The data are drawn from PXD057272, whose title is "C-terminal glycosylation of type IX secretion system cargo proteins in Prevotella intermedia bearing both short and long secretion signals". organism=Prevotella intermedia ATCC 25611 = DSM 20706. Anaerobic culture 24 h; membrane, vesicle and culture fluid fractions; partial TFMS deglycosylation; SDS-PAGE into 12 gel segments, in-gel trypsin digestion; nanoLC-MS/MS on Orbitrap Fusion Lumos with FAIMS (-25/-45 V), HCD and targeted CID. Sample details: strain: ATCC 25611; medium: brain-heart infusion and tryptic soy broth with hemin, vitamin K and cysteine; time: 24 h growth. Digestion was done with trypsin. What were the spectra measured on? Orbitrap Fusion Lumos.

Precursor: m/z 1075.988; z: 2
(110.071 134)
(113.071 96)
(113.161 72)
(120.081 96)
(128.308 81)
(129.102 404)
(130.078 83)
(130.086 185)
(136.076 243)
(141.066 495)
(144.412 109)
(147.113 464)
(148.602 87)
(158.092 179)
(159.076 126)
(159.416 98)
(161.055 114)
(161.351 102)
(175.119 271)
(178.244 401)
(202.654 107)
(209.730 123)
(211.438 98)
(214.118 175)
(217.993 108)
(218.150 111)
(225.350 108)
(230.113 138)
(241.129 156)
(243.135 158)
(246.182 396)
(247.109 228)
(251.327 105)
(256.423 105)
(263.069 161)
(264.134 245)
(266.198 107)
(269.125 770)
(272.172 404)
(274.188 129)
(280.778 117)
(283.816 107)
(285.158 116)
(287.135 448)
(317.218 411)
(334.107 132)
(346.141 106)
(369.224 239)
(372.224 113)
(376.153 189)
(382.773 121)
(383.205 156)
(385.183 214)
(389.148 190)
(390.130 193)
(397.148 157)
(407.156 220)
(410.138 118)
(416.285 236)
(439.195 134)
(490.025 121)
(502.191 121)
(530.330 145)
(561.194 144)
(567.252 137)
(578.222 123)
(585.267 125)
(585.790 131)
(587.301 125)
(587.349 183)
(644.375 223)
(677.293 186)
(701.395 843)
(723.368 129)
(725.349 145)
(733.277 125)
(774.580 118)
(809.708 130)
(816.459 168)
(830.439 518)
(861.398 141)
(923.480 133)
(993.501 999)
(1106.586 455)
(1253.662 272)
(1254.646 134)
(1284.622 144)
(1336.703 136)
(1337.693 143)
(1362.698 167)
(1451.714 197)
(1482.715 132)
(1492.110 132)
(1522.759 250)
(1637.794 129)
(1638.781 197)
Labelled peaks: 120.081: immonium F; 129.102: y1-H2O; 130.086: y1-NH3; 136.076: immonium Y; 141.066: b2-H2O; 147.113: y1; 159.076: b2; 246.182: y2; 269.125: b3-H2O; 285.158: int. NVA; 287.135: b3; 317.218: y3; 334.107: int. ADM[Oxidation]; 407.156: int. QYD; 410.138: int. DM[Oxidation]F; 416.285: y4; 530.330: y5; 587.349: y6; 644.375: y7; 701.395: y8; 733.277: b7-H2O; 830.439: y9; 993.501: y10; 1106.586: y11; 1253.662: y12; 1451.714: y14-CH4SO; 1522.759: y15-CH4SO
Best candidate: GTQYDADM[Oxidation]FLYEGGGNVAVK
Certainty: high, 99%
Competing matches: none found
Modifications: oxidation on M8
Molecular formula: C94H139N23O33S
Monoisotopic mass: 2149.9626 Da
Matched intensity: 47%
Backbone bonds with an ion: 14 of 19
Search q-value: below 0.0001